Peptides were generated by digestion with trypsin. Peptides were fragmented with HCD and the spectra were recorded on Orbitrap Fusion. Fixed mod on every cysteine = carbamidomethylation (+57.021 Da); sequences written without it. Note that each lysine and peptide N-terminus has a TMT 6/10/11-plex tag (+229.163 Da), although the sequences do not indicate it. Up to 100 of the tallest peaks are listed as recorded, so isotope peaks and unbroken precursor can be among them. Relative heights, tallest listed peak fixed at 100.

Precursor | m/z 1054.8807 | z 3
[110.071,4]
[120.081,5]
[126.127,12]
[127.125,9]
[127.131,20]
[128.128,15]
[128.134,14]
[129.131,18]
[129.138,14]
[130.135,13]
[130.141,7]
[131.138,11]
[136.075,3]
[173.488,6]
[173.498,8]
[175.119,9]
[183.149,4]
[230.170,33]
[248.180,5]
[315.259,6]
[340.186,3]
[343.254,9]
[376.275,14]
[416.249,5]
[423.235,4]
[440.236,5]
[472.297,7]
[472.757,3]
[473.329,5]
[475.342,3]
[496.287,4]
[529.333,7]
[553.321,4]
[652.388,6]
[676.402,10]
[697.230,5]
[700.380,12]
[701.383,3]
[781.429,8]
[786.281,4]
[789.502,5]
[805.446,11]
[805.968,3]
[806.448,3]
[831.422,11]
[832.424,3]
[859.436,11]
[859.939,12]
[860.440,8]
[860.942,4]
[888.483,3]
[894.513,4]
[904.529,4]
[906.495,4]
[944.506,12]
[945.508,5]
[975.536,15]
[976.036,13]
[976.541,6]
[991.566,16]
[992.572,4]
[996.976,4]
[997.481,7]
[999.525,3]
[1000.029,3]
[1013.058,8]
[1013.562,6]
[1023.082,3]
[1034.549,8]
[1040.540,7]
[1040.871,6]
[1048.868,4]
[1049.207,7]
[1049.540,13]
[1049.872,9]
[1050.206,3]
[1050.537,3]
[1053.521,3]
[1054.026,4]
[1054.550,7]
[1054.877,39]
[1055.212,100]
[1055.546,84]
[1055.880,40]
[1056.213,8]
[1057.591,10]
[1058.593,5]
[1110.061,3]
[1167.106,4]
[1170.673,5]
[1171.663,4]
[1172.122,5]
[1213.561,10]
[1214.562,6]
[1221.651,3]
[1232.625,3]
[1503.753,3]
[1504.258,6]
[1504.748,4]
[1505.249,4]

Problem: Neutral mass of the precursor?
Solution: A neutral mass of 3161.620 Da follows from (m/z − 1.00728) × 3.

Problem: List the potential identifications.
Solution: LENNMLLLPSVRPQDAGTYVCTATNR (very strong, 99%)

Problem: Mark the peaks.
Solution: p³⁺ M+1 = 1055.212, p³⁺ M+2 = 1055.546, p³⁺ M+3 = 1055.880, p³⁺ = 1054.877, cleaved tag = 230.170, reporter = 127.131, reporter = 129.131, b15²⁺ = 975.536, reporter = 128.128, reporter = 128.134, reporter = 129.138, b15²⁺ M+1 = 976.036, p-H2O³⁺ M+2 = 1049.540, reporter = 130.135, reporter = 126.127, b4 = 700.380, b6 = 944.506, reporter = 131.138, b5 = 831.422, b7 = 1057.591, y11 = 1213.561, y1 = 175.119, reporter = 127.125, b1 = 343.254, p-H2O³⁺ M+3 = 1049.872, b2 = 472.297, y18²⁺ M+1 = 997.481, reporter = 130.141, p-H2O³⁺ M+1 = 1049.207, a1 = 315.259, b15²⁺ M+2 = 976.541, y11 M+1 = 1214.562, b8 = 1170.673, b7 M+1 = 1058.593, b6 M+1 = 945.508, p-H2O³⁺ = 1048.868, y18²⁺ = 996.976, b4 M+1 = 701.383, b5 M+1 = 832.424, y20²⁺ = 1110.061, Imm-Y = 136.075

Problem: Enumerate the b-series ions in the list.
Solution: b1, b2, b4, b5, b6, b7, b8 and b15.